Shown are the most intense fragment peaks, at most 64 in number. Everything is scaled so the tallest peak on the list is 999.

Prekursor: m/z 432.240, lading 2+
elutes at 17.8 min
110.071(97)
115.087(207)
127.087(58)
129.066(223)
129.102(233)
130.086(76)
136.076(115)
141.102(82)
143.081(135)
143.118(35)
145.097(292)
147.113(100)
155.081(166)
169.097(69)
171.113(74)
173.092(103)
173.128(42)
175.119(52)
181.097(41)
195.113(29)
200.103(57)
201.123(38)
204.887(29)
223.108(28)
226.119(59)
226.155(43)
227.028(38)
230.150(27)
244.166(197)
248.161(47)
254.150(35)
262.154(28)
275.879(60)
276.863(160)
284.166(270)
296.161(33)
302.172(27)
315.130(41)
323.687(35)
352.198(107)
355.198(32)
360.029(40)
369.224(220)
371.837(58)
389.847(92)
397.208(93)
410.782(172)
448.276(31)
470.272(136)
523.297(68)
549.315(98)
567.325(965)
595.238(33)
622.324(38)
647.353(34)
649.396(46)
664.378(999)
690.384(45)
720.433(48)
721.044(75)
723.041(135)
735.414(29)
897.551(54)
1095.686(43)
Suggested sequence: GAAPPTPPR [99%]
Modifications: none
Theoretical neutral mass: 862.4661 Da
Bond coverage: 6 of 8
Peak annotations:
* 115.09 = int(AA-CO)
* 129.07 = b2
* 141.10 = int(AP-CO)
* 143.08 = int(AA)
* 169.10 = int(AP)
* 175.12 = y1
* 195.11 = int(PP)
* 200.10 = b3
* 284.17 = y5(2+)
* 296.16 = int(PPT)
* 323.69 = y6-H2O(2+)
* 352.20 = y3-NH3
* 369.22 = y3
* 470.27 = y4
* 549.32 = y5-H2O
* 567.33 = y5
* 647.35 = y6-NH3
* 664.38 = y6
* 735.41 = y7

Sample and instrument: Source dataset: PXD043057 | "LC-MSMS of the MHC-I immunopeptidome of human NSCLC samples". The analysed material came from Homo sapiens. Experimental condition: material: lung tumor tissue; clinical group: non-small cell lung carcinoma; extract: MHC class I immunoprecipitation (W6/32), eluted peptides. The workflow contained no protease digestion step. The experiment used orbitrap as its mass spectrometer.